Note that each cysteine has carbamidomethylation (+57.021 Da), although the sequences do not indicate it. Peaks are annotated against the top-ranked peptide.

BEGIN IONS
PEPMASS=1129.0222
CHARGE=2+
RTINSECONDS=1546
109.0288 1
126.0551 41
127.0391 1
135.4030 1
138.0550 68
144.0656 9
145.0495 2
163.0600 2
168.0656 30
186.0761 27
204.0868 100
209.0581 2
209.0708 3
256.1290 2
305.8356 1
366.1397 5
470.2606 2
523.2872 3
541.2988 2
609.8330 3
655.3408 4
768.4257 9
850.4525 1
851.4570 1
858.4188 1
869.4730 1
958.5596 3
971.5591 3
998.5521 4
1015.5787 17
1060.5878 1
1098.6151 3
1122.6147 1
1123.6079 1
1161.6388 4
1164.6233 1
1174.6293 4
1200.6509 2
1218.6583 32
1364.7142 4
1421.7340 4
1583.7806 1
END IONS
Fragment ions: no assignments
Candidate sequences: no peptide assigned

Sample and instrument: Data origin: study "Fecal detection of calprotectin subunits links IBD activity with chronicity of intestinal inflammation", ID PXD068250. Sampled organism(s): Homo sapiens. The sample was digested using trypsin. These are HCD spectra acquired on Orbitrap Eclipse.